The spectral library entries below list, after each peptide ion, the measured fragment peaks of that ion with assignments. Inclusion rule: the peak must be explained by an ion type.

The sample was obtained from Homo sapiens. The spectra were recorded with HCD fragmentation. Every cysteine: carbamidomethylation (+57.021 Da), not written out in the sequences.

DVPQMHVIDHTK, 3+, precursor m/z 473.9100
> 187.108 999 <a2+>
> 226.119 213 <internal-PQ>
> 129.103 154 <y1-H2O+>
> 603.308 134 <y10++>
> 385.219 117 <y3+>
> 110.072 115 <immonium H>
> 613.330 110 <y5+>
> 357.161 101 <internal-PQM>
> 215.104 100 <b2+>
> 494.219 98 <internal-PQMH>
> 595.319 97 <y5-H2O+>
> 367.211 94 <y3-H2O+>
> 402.542 83 <y10+++>
> 980.506 80 <y8+>
> 712.407 67 <y6+>
> 593.288 64 <internal-PQMHV>
> 500.249 61 <y4+>
> 594.302 57 <y10-H2O++>
> 147.113 53 <y1+>
> 248.161 52 <y2+>
> 239.114 32 <internal-HT>
> 198.124 31 <internal-PQ-CO>
> 482.244 30 <y4-H2O+>
> 130.087 29 <y1-NH3+>
> 849.452 29 <y7+>
> 545.782 28 <y9-H2O++>
Reliability: 0.99

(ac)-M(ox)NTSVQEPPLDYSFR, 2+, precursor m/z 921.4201
> 994.499 999 <y8+>
> 572.283 446 <y4+>
> 190.053 340 <b1+>
> 120.081 265 <immonium F>
> 216.098 238 <internal-NT>
> 136.076 220 <immonium Y>
> 405.143 215 <b3+>
> 175.119 198 <y1+>
> 474.164 178 <b4-H2O+>
> 304.096 132 <b2+>
> 188.102 112 <internal-NT-CO>
> 1234.580 105 <y10-NH3+>
> 1251.595 103 <y10+>
> 423.224 98 <internal-PPLD>
> 897.444 96 <y7+>
> 1123.540 95 <y9+>
> 387.133 74 <b3-H2O+>
> 102.055 74 <immonium E>
> 258.108 74 <internal-QE>
> 1350.660 74 <y11+>
> 976.481 73 <y8-H2O+>
> 1437.704 70 <y12+>
> 228.135 69 <internal-VQ>
> 326.171 68 <internal-PLD>
> 687.314 67 <y5+>
Reliability: 0.99